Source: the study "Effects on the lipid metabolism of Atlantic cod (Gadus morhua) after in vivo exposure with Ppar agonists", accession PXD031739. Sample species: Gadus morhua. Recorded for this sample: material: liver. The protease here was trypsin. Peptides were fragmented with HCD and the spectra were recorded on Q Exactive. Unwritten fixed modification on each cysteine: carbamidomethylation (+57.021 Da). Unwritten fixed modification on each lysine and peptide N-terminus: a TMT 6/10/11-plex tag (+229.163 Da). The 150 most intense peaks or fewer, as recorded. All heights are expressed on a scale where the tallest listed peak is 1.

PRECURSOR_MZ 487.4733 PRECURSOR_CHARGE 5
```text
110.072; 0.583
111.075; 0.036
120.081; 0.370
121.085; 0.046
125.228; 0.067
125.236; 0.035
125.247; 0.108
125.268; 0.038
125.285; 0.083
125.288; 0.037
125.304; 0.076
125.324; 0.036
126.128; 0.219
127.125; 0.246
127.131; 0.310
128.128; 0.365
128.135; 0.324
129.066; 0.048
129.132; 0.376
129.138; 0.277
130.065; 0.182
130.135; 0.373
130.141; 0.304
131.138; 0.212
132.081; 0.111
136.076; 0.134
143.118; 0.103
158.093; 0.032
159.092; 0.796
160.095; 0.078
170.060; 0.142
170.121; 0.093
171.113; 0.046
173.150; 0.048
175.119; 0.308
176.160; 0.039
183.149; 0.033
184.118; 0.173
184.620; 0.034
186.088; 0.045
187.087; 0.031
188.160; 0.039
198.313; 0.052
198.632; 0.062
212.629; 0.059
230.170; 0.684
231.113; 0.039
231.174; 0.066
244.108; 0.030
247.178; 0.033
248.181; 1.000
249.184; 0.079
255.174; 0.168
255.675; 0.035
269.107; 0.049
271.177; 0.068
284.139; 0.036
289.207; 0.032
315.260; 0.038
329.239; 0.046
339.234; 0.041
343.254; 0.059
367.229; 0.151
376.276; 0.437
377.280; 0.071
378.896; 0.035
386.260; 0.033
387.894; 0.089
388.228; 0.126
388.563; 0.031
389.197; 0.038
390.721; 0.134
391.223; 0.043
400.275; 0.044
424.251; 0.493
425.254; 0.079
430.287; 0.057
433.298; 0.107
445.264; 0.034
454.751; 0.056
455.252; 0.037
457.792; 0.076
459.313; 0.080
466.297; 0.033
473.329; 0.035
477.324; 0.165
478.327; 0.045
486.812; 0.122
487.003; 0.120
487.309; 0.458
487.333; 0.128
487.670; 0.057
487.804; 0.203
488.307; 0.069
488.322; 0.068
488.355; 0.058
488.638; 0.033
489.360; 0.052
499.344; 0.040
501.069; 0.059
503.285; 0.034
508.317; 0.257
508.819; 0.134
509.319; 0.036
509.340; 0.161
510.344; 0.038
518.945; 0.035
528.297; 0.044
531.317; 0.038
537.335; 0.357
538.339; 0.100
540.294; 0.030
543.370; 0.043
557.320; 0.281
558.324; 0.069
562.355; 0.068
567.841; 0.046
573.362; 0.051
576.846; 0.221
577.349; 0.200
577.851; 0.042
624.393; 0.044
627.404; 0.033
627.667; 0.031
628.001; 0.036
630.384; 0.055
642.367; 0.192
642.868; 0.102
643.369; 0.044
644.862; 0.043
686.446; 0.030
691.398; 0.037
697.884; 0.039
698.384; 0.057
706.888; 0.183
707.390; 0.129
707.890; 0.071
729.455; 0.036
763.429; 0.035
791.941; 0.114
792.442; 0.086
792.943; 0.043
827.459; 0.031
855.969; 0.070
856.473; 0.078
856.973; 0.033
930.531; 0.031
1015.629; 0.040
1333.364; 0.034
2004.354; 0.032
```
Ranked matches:
- HGLWGAGLEMHTKPWVR (prob. 0.99)
Elemental formula: C107[13C]8H175N29[15N]2O25S
Theoretical neutral mass: 2432.3305 Da
Backbone bonds with an ion: 14 of 16
From protein: Betaine--homocysteine S-methyltransferase 1 (LOC115545185, A0A8C4Z9I5)
Location: 322-338
Observed mass: 2432.330 Da
Order not shown by the fragments: P14-V16
Labelled peaks:
ion	m/z
y1	175.119
y4	557.320
y5^2	457.792
y6	1015.629
y6^2	508.317
y7^2	576.846
y8^2	642.367
y9^2	706.888
y10^2	763.429
y11^2	791.941
y11^3	528.297
y12^2	827.459
y13^2	855.969
b1	367.229
b1^2	184.118
b2	424.251
b2^2	212.629
b3	537.335
b5^2	390.721
b7^2	454.751
y1-NH3	158.093
y4-NH3	540.294
y7-H2O^2	567.841
y9-H2O^2	697.884
a1	339.234
a3	509.340
internal-GA	129.066
internal-GL-CO	143.118
internal-GL	171.113
internal-GAG	186.088
internal-WG	244.108
internal-MH	269.107
internal-PW	284.139
internal-TK	459.313
imm. H	110.072
imm. W	159.092
intact tag	230.170
tag reporter	126.128
tag reporter	127.125
tag reporter	127.131
tag reporter	128.128
tag reporter	128.135
tag reporter	129.132
tag reporter	129.138
tag reporter	130.135
tag reporter	130.141
tag reporter	131.138
imm. H isotope	111.075
imm. W isotope	160.095
b1^2 isotope	184.620
intact tag isotope	231.174
b5^2 isotope	391.223
b2 isotope	425.254
b7^2 isotope	455.252
y6^2 isotope	508.819
y6^2 2nd isotope	509.319
a3 isotope	510.344
b3 isotope	538.339
y4 isotope	558.324
y7^2 isotope	577.349
y7^2 2nd isotope	577.851
y8^2 isotope	642.868
y8^2 2nd isotope	643.369
y9-H2O^2 isotope	698.384
y9^2 isotope	707.390
y9^2 2nd isotope	707.890
y11^2 isotope	792.442
y11^2 2nd isotope	792.943
y13^2 isotope	856.473
y13^2 2nd isotope	856.973